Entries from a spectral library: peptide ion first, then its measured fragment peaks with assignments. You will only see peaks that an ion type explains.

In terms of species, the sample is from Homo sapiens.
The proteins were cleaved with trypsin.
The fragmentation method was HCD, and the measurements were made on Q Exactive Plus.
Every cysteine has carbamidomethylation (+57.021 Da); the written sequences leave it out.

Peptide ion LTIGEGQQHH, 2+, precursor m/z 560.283
{101.071, 16} "immonium Q"
{102.055, 20} "immonium E"
{110.072, 60} "immonium H"
{156.077, 25} "y1+"
{187.144, 100} "a2+"
{197.129, 29} "b2-H2O+"
{215.139, 51} "b2+"
{275.125, 16} "y2-H2O+"
{293.135, 20} "y2+"
{396.672, 10} "y7++"
{453.215, 26} "y8++"
{606.274, 26} "y5+"
{735.323, 9} "y6+"
{792.336, 98} "y7+"
{905.422, 45} "y8+"
Chance of being right: 0.99

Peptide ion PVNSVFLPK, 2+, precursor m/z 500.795
{120.081, 27} "immonium F"
{129.102, 68} "y1-H2O+"
{130.086, 34} "y1-NH3+"
{147.113, 48} "y1+"
{169.134, 100} "a2+"
{197.128, 31} "b2+"
{226.156, 13} "y2-H2O+"
{244.165, 77} "y2+"
{283.140, 3} "VNS-H2O internal"
{301.151, 16} "VNS internal"
{311.171, 12} "b3+"
{334.176, 6} "SVF internal"
{357.250, 7} "y3+"
{398.202, 6} "b4+"
{448.220, 17} "NSVF internal"
{479.261, 6} "b5-H2O+"
{504.317, 6} "y4+"
{644.341, 6} "b6+"
{690.420, 8} "y6+"
{804.461, 36} "y7+"
{903.530, 12} "y8+"
Chance of being right: 0.99